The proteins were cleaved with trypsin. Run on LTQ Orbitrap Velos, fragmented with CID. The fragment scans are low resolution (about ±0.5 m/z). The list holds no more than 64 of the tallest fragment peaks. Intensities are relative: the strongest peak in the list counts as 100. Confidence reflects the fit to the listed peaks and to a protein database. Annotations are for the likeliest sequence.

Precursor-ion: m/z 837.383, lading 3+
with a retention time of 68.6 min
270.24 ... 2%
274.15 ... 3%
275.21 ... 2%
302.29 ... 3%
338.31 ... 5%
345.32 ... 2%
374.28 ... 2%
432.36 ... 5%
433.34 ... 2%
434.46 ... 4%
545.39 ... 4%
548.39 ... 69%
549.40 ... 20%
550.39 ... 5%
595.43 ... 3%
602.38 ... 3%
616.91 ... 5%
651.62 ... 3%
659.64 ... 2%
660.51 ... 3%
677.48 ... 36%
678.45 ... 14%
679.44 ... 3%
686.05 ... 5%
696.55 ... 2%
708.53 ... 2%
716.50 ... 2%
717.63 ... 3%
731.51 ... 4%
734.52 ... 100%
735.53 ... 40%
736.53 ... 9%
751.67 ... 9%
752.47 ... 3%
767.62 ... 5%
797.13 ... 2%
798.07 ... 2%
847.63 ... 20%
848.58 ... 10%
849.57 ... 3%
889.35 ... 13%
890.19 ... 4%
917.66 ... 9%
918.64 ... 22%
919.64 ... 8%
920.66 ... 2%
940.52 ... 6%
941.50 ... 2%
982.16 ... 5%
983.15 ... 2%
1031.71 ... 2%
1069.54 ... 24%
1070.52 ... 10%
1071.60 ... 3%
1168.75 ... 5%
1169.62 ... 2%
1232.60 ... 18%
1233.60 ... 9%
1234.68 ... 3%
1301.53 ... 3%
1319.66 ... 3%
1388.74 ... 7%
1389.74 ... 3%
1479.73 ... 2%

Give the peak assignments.
338.31 (y2), 548.39 (y4), 677.48 (y5), 734.52 (y6), 847.63 (y7), 918.64 (y8), 1031.71 (y9), 434.46 (b1), 696.55 (b3), 940.52 (b5), 1069.54 (b6), 1232.60 (b7), 1319.66 (b8), 1479.73 (b9), 797.13 (b10^2), 889.35 (b12^2), 917.66 (b13^2), 982.16 (b14^2), 1168.75 (b17^2), 716.50 (y6-H2O), 1301.53 (b8-H2O), 731.51 (b9-H2O^2), 549.40 (y4 M+1), 735.53 (y6 M+1), 848.58 (y7 M+1), 919.64 (y8 M+1), 941.50 (b5 M+1), 1070.52 (b6 M+1), 1233.60 (b7 M+1)

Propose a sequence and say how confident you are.
#1 [iTRAQ8plex]-EM[Oxidation]DDEEYSC[Carbamidomethyl]IALGEPLYR - very high

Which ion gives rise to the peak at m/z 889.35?
m/z: 889.35 | Ion: b12^2 | Description: the first 12 residues (EMDDEEYSCIAL), charge 2+

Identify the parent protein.
PRKCA-binding protein (Pick1, Q9EP80, Rattus norvegicus), residues 269 to 286.

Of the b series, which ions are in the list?
b1, b3, b5, b6, b7, b8, b9, b10, b12, b13, b14 and b17.